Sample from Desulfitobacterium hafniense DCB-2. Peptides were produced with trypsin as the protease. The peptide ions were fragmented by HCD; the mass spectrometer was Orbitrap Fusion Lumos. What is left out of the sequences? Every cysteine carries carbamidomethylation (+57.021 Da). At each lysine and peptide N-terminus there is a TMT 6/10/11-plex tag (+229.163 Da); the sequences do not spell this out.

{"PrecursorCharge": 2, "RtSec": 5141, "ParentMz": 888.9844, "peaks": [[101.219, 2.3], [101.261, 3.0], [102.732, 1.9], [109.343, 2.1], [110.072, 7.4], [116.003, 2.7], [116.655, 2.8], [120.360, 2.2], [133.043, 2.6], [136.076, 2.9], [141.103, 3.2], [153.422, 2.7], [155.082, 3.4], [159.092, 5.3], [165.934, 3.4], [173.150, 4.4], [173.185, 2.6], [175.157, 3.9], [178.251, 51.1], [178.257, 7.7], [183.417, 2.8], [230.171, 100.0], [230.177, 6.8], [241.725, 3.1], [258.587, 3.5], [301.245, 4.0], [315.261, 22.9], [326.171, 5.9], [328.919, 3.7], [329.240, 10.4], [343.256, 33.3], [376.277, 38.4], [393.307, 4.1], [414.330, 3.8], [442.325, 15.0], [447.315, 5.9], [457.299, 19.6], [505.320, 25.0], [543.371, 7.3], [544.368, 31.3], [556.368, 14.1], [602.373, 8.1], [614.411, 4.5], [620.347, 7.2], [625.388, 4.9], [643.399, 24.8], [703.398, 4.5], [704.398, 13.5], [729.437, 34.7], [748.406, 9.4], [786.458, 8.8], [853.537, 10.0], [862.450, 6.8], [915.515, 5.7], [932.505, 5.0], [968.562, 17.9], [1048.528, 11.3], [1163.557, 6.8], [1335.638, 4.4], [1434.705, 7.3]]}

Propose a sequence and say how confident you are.
IVTADWNGAN(deam)EK
Conf.: 99%
Also possible: none close

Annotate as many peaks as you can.
230.171: intact tag | 376.277: y1 | 729.437: b5 | 343.256: b1 | 505.320: y2 | 315.261: a1 | 442.325: b2 | 1048.528: y7 | 748.406: y5 | 1434.705: y11 | 543.371: b3 | 620.347: y3 | 862.450: y6 | 1163.557: y8 | 915.515: b6 | 159.092: imm(W) | 614.411: b4 | 1335.638: y10 | 414.330: a2